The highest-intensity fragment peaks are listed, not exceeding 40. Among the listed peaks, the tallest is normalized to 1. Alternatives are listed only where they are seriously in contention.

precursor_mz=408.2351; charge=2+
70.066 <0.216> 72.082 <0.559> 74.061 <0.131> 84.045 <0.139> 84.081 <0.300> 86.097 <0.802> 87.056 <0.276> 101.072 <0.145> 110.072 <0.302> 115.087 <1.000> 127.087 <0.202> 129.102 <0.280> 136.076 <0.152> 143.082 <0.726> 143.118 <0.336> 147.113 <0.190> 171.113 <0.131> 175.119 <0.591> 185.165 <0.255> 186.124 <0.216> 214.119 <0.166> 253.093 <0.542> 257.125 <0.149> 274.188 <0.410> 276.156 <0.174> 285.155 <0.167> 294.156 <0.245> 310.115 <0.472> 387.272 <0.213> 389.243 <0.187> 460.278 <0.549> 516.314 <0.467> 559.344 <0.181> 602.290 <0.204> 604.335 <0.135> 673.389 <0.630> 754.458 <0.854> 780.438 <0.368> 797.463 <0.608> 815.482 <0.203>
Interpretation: AANVALEK
Posterior probability: 99%
Monoisotopic mass: 814.4549 Da
Error: +1.0 ppm
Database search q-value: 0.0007
Protein: Acetyl-coenzyme A carboxylase carboxyl transferase subunit beta (accD, Q9HZA7)
Neutral mass: 814.456 Da
Residues whose order the peaks leave open: none
Fragment matches: 115.087 [a2]; 86.097 [imm(L/I)]; 143.082 [b2]; 673.389 [y6]; 72.082 [imm(V)]; 460.278 [y4]; 84.081 [imm(K-NH3)]; 129.102 [y1-H2O]; 87.056 [imm(N)]; 147.113 [y1]; 389.243 [y3]; 559.344 [y5]; 276.156 [y2]; 285.155 [internal ANV]; 257.125 [b3]; 84.045 [imm(E-H2O)]

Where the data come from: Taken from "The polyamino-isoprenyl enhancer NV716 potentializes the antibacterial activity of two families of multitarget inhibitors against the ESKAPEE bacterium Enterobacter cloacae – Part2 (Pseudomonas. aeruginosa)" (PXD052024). The sample originates from Pseudomonas aeruginosa BWHPSA046. Conditions of this sample: strain: PAO1; material: total cell lysate; extract: streptavidin enrichment of desthiobiotin-clicked proteins. Proteins were proteolysed with trypsin. Acquisition was done on Q Exactive Plus. Note that fragments of known charge are reported as if singly charged.